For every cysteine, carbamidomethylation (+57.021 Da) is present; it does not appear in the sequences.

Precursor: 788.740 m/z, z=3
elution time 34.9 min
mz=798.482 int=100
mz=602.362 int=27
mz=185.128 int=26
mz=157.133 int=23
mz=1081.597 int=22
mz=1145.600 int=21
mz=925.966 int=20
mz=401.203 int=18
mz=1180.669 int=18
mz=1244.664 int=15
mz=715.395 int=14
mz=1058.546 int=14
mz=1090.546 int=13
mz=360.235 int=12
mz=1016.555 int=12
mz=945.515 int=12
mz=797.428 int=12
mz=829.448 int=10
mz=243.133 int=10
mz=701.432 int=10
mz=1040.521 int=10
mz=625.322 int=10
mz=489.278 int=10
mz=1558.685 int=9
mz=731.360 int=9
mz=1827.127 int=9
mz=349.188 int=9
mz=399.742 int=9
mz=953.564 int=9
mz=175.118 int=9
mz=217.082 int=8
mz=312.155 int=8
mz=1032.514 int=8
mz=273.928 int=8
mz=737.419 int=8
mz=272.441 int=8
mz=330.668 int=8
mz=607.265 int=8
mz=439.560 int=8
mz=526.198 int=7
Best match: LATDLEEYGKVEAM[Oxidation]PVLEGKR
Match confidence: 99%
Competing matches: none in contention
PTMs: oxidation on M14 | Source protein: Translation initiation factor IF-3 (Fjoh_0025, A5FP02) | Position in protein: 98-118 | Observed mass: 2363.198 Da
Matched peaks:
* 157.133 = a2
* 175.118 = y1
* 185.128 = b2
* 217.082 = int(TD)
* 243.133 = int(LE)
* 349.188 = int(YGK)
* 360.235 = y3
* 399.742 = y7^2
* 401.203 = b4
* 489.278 = y4
* 602.362 = y5
* 625.322 = b6-H2O
* 701.432 = y6
* 715.395 = y13^2
* 798.482 = y7
* 925.966 = y16^2
* 945.515 = y8
* 1016.555 = y9
* 1058.546 = y19-CH4SO^2
* 1081.597 = y10-CH4SO
* 1090.546 = y19^2
* 1145.600 = y10
* 1180.669 = y11-CH4SO
* 1244.664 = y11

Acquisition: The sample originates from Flavobacterium johnsoniae UW101. Recorded for this sample: strain: UW101; extract: SDS-PAGE gel bands, trypsin digest. Peptides were generated by digestion with trypsin. The instrument used was Orbitrap Fusion Lumos.